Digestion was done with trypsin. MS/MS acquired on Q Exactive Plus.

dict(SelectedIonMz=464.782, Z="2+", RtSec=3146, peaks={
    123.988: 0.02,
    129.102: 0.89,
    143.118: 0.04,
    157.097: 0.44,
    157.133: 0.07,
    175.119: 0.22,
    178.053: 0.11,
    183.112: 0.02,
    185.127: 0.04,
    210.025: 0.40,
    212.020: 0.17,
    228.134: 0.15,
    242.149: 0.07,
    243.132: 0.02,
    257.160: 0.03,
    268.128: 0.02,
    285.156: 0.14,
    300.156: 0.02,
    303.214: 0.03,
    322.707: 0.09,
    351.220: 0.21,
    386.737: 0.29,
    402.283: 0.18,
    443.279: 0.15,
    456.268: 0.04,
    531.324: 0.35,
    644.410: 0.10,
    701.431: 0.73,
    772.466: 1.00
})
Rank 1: [Carbamyl]-IAGLEVKR, fairly confident
Elemental formula: C40H73N13O12 | Calculated monoisotopic mass: 927.5502 Da | Matched intensity: 83% | Residues whose order the peaks leave open: none
Annotated peaks: 175.119 y1, 303.214 y2, 402.283 y3, 531.324 y4, 644.410 y5, 322.707 y5++, 701.431 y6, 351.220 y6++, 772.466 y7, 386.737 y7++, 157.097 b1, 228.134 b2, 285.156 b3, 129.102 a1, 257.160 a3, 456.268 prec-NH3++, 242.149 AGL internal, 243.132 LE internal, 300.156 GLE internal